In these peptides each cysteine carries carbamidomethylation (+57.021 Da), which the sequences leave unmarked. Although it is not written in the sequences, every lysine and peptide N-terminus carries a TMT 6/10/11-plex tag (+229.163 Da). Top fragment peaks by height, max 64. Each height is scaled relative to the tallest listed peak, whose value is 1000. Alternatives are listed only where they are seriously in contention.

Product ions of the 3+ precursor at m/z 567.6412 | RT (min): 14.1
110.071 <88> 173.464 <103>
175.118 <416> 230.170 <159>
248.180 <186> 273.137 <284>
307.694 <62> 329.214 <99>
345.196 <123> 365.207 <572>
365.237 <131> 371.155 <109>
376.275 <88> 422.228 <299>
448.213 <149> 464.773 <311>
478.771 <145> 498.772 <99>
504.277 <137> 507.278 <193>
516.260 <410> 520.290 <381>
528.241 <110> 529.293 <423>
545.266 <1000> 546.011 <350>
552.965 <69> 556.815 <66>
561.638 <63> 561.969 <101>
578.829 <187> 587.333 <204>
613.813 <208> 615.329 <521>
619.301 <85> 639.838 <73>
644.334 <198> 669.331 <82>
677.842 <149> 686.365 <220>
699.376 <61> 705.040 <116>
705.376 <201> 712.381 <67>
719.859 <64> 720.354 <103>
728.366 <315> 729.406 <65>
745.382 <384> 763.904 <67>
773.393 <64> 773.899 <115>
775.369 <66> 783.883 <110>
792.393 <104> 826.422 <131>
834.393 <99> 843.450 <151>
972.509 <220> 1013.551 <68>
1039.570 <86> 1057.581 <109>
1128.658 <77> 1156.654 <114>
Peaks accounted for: [(545.266, "y_5"), (365.207, "b_4++"), (529.293, "b_7++"), (175.118, "y_1"), (745.382, "y_7"), (520.290, "b_7-H2O++"), (422.228, "b_5++"), (273.137, "y_5++"), (972.509, "y_9"), (644.334, "y_6"), (578.829, "b_8++"), (230.170, "cleaved tag"), (843.450, "b_5"), (448.213, "y_4"), (478.771, "b_6++"), (826.422, "b_5-NH3"), (1156.654, "b_8"), (528.241, "y_5-NH3"), (371.155, "internal-PGTD"), (1057.581, "b_7"), (561.969, "prec-NH3+++"), (1039.570, "b_7-H2O"), (1128.658, "a_8"), (763.904, "b_12++"), (712.381, "b_4-NH3"), (729.406, "b_4"), (561.638, "prec-H2O+++"), (307.694, "b_3++")]
Best candidate: RVEN(+0.98)NITVPGTDR
Confidence in the match: very strong
Other possibilities: none in contention
Backbone bonds with an ion: 8 of 12
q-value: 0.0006
Protein: P-type Na(+) transporter (CTHT_0030720, G0S451)
Protein positions: 181-193
Taxon: Chaetomium thermophilum
Measured neutral mass: 1699.902 Da
Order taken from the database: R1-E3, G10-D12

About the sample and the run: The sample was prepared from Thermochaetoides thermophila. Sample conditions: strain: CGMCC 3.17990; material: mycelium; medium: CCM medium; time: 3 days growth; temperature: 30, 50 and 55 °C mixed in one TMT set; fraction: 11. Digested with trypsin. Fragmentation was carried out by HCD, with Q Exactive Plus as the instrument.